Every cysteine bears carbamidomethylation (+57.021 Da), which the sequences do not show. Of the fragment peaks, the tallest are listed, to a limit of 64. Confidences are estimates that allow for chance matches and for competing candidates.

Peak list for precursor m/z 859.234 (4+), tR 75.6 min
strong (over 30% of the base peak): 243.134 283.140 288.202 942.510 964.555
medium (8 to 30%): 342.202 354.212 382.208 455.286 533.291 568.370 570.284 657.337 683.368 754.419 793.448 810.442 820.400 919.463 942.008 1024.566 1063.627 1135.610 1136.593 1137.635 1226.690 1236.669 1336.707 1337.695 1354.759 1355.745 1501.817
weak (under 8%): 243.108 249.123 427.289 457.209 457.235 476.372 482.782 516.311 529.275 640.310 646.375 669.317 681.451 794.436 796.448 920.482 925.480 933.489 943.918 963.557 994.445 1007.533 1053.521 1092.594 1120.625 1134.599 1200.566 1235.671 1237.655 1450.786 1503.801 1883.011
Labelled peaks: 288.202 is y2+; 516.311 is y4+; 754.419 is y6+; 964.555 is y8+; 482.782 is y8++; 1063.627 is y9+; 1226.690 is y10+; 1354.759 is y11+; 1501.817 is y12+; 1883.011 is y16+; 942.008 is y16++; 1092.594 is y19++; 243.134 is b2+; 342.202 is b3+; 455.286 is b4+; 568.370 is b5+; 681.451 is b6+; 1024.566 is b9+; 933.489 is y16-NH3++; 1007.533 is b9-NH3+; 1120.625 is b10-NH3+; 1450.786 is b26-H2O++; 427.289 is a4+; 283.140 is PAN internal; 382.208 is PANV internal; 529.275 is PANVF internal; 657.337 is PANVFQ internal; 942.510 is y16++ iso1
Match: LEVLILNDNLISTLPANVFQYVPITHLDLR (almost certain)
PTMs: none
Chemical formula: C159H257N39O45
Bond coverage: 16 of 29
From protein: SLIT and NTRK-like protein 1 (SLITRK1, Q96PX8)
Residues: 156-185
Precursor neutral mass: 3432.907 Da
Likely also present: TLNQPDSQLQLTTGNGLFLSEGLK, charge 3, m/z 858.78; its peaks: 533.291 is y5+; 646.375 is y6+; 669.317 is b6+; 793.448 is y7+; 1336.707 is y13+

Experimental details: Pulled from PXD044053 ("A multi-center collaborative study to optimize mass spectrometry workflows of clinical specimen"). This sample is of Homo sapiens origin. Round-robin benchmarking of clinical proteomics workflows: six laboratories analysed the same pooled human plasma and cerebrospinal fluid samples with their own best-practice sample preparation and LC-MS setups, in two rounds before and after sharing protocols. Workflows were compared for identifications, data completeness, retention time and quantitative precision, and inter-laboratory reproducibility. Enzyme: trypsin. Fragmentation mode: HCD.